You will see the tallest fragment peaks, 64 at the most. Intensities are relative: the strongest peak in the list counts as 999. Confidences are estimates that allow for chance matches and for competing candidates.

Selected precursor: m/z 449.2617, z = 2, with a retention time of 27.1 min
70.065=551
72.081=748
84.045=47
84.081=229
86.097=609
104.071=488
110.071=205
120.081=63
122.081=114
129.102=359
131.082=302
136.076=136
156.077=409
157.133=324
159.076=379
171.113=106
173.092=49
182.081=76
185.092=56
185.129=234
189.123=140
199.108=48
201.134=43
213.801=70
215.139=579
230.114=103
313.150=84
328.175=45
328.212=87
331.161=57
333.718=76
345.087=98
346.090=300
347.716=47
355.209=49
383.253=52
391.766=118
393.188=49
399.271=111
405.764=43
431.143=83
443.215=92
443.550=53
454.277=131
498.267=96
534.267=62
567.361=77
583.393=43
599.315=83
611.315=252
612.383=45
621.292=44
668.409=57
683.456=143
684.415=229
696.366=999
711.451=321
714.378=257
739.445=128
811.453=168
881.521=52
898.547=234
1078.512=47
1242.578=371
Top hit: SAATIVAKH
Match confidence: 99%
Alternatives: none found
Molecular formula: C39H68N12O12
Theoretical neutral mass: 896.5080 Da
Precursor mass error: +1.0 ppm
Explained intensity: 30%
Order not fixed by the main ion series: S1-A2, A7-K8
Peak assignments: 156.077 [y1], 355.209 [y3], 454.277 [y4], 567.361 [y5], 668.409 [y6], 739.445 [y7], 159.076 [b2], 230.114 [b3], 331.161 [b4], 313.150 [b4-H2O], 131.082 [a2], 72.081 [imm. V], 84.081 [imm. K-NH3], 86.097 [imm. L/I], 110.071 [imm. H]

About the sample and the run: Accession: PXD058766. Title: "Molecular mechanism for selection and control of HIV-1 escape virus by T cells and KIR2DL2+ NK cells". Species in the dataset: Homo sapiens and Human immunodeficiency virus 1. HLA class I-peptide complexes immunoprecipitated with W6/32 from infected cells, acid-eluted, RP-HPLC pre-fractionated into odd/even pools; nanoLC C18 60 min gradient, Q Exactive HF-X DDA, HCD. The sample: strain: CD4.221-C*12:02; material: B lymphoblastoid cells; treatment: HIV-1 NL4-3 PolV472A infection; genotype: virus Pol V472A mutant; time: 3 days post infection; extract: HLA class I peptides (W6/32 immunoprecipitation); fraction: odd fraction pool. The peptides under study were measured in the absence of a protease digestion step.